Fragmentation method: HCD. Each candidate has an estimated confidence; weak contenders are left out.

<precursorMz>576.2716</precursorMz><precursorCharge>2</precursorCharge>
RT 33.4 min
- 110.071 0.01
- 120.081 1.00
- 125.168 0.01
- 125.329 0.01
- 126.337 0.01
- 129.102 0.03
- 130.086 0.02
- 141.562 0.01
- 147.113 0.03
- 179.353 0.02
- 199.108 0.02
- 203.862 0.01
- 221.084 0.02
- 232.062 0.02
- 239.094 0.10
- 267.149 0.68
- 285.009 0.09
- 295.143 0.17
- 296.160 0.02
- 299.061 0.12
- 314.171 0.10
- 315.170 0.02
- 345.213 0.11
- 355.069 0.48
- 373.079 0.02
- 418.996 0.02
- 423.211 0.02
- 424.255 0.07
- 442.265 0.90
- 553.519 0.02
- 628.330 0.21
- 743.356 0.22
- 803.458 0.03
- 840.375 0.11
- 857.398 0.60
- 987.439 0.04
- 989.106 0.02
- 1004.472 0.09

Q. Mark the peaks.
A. 147.113 y1 +K | 345.213 y3 +PT | 442.265 y4 +P | 628.330 y6 +GE | 743.356 y7 +D | 857.398 y8 +N | 1004.472 y9 +F | 295.143 b2 +FF | 129.102 y1-H2O | 130.086 y1-NH3 | 424.255 y4-H2O | 840.375 y8-NH3 | 267.149 a2 | 199.108 internal PT | 296.160 internal PPT | 120.081 F immonium

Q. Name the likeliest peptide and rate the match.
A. FFNDGEPPTK
Reliability: 0.99